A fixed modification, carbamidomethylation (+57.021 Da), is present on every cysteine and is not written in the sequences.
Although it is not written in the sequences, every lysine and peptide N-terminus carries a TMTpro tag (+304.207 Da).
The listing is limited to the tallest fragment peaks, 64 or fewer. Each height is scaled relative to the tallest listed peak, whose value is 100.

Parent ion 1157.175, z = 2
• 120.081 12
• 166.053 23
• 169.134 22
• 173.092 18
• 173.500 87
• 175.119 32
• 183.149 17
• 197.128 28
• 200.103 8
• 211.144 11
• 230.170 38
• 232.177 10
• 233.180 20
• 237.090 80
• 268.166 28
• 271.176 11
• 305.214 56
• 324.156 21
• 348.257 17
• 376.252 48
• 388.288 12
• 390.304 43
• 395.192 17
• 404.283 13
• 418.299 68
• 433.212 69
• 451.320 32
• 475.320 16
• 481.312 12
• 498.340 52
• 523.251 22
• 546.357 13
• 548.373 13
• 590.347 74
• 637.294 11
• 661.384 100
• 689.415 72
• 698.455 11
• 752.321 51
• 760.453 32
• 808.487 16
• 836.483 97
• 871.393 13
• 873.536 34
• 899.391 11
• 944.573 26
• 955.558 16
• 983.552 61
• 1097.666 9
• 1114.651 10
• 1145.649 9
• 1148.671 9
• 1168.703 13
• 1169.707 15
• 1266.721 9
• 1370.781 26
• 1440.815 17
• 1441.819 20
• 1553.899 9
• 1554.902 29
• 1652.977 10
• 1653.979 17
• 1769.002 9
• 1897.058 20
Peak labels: 175.119 y1 +R, 498.340 y4 +PIL, 698.455 y6 +SI, 1097.666 y10, 1168.703 y11 +A, 1440.815 y14 +ASN, 1553.899 y15 +L, 1652.977 y16 +V, 418.299 b1 +L, 546.357 b2 +Q, 661.384 b3 +D, 760.453 b4 +V, 873.536 b5 +L, 944.573 b6 +A, 1145.649 b8 +SN, 271.176 y2-NH3, 481.312 y4-NH3, 390.304 a1, 1148.671 precursor-NH3++, 305.214 tag ion, 1169.707 y11 iso1, 1441.819 y14 iso1, 1653.979 y16 iso1
Rank 1: LQDVLASNAGLTQSIPILR
Match confidence: 99%
Modified residues: only the fixed ones
Intensity explained: 34%
Bond coverage: 11 of 18
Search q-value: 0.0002
Protein: Proline-rich coiled-coil 2B (Prrc2b, D3ZZ51)
Location: 1825-1843
Protein's organism: Rattus norvegicus

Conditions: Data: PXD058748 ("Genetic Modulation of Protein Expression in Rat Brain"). Source organism: Rattus norvegicus. Conditions of this sample: material: whole brain. Digestion of the proteins employed trypsin. Recorded with HCD fragmentation (instrument: Orbitrap Fusion).